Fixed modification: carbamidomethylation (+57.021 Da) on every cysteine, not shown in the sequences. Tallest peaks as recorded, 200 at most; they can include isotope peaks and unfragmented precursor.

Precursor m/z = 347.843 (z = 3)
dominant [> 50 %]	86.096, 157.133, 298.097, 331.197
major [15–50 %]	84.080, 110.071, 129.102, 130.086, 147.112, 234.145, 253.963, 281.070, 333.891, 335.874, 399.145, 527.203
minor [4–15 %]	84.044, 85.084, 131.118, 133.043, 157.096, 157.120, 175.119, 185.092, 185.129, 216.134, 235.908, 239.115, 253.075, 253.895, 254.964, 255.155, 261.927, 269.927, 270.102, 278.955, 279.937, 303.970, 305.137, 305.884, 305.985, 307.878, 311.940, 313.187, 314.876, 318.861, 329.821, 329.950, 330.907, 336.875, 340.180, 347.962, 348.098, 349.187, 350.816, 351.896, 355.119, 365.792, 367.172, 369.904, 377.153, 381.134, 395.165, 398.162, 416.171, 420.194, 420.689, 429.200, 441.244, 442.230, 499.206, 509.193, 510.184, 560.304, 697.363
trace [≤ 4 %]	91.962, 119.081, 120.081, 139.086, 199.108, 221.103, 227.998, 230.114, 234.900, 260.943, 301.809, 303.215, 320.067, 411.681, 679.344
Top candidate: AICHTQPSK - 0.99
Modifications: only the fixed ones
Matched intensity: 63%
Cleavages seen: 6 of 8
Neutral mass: 1040.507 Da
Marked peaks: Q-NH3 immonium = 84.044, K-NH3 immonium = 84.080, K-NH3 immonium M+1 = 85.084, L/I immonium = 86.096, H immonium = 110.071, y1-H2O = 129.102, y1-NH3 = 130.086, C(cam) immonium = 133.043, y1 = 147.112, y3-H2O++ = 157.096, a2 = 157.133, internal PS = 185.092, b2 = 185.129, y2-H2O = 216.134, internal HT-H2O = 221.103, internal TQ = 230.114, y2 = 234.145, internal HT = 239.115, internal CH-CO = 270.102, internal CH = 298.097, y3-H2O = 313.187, y3 = 331.197, y6-H2O++ = 340.180, internal HTQ = 367.172, internal CHT-H2O = 381.134, internal CHT = 399.145, y7-H2O++ = 420.194, y7-NH3++ = 420.689, y7++ = 429.200, y4-H2O = 441.244, y4-NH3 = 442.230, internal CHTQ = 527.203, y5 = 560.304, y6 = 697.363

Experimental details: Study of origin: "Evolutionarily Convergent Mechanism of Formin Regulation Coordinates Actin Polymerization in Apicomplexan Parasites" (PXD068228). organism=Toxoplasma gondii ME49. Sample details: strain: ME49; extract: in-gel tryptic digest. Digestion enzyme: trypsin. Acquisition instrument: Orbitrap Eclipse.